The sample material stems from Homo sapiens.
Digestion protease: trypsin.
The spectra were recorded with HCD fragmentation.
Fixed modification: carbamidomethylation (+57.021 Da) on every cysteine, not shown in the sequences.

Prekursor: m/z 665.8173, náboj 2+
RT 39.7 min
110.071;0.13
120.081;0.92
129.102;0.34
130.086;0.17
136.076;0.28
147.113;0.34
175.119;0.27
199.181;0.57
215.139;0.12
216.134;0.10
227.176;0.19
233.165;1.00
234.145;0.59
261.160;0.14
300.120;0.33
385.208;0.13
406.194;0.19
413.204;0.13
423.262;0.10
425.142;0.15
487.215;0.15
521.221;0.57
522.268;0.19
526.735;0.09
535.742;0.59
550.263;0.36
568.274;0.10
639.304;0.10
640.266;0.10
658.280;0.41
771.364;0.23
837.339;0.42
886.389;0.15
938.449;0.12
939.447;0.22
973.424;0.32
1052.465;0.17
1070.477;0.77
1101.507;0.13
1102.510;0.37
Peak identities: 147.113 (y1 +K), 234.145 (y2 +S), 406.194 (y4 +GD), 521.221 (y5 +N[Deamidated]), 658.280 (y6 +H), 771.364 (y7 +L), 886.389 (y8 +D), 973.424 (y9 +S), 487.215 (y9(2+)), 1070.477 (y10 +P), 535.742 (y10(2+)), 261.160 (b2 +FL), 129.102 (y1-18), 130.086 (y1-17), 216.134 (y2-18), 640.266 (y6-18), 1052.465 (y10-18), 526.735 (y10-18(2+)), 233.165 (a2), 300.120 (int PSD), 413.204 (int LPSD), 425.142 (int HN[Deamidated]GD), 550.263 (int PSDLH), 110.071 (imm(H)), 120.081 (imm(F))
Best hit: FLPSDLHN[Deamidated]GDSK
P(correct): 0.99
PTMs: deamidation on N8
Mass error: -0.0 ppm
Explained intensity: 72%
Source protein: Sulfotransferase 4A1 (SULT4A1, Q9BR01)
Protein positions: 116-127
Organism: Homo sapiens